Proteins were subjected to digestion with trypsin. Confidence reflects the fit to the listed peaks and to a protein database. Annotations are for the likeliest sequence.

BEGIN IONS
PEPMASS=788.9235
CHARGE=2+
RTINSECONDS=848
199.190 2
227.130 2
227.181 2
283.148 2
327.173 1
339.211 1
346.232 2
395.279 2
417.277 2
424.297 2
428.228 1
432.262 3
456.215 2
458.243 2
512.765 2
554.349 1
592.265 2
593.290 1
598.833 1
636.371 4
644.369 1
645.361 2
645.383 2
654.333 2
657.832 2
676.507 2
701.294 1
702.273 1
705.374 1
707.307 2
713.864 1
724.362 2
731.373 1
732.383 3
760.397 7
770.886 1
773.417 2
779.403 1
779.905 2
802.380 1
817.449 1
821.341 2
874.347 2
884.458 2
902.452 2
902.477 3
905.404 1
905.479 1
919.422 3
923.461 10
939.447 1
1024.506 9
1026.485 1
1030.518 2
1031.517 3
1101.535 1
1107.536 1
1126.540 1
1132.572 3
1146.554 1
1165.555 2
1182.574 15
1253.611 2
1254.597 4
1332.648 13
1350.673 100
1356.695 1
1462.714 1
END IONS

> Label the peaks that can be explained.
| m/z | ion |
|---|---|
| 1350.673 | y13 |
| 1182.574 | y11 |
| 1332.648 | y13-18 |
| 923.461 | y8 |
| 1024.506 | y9 |
| 760.397 | y7 |
| 636.371 | b7-18 |
| 732.383 | y14^2 |
| 432.262 | y4 |
| 1253.611 | y12 |
| 645.361 | y6 |
| 512.765 | y9^2 |
| 779.905 | parent-18^2 |
| 1165.555 | y11-17 |
| 1107.536 | y10-18 |
| 817.449 | b8 |

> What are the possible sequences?
LLPAGTTYDNVSIGR
Confidence: secure

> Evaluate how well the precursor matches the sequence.
Calculation gives m/z 788.9201, hence an error of +4.3 ppm.

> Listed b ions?
b8.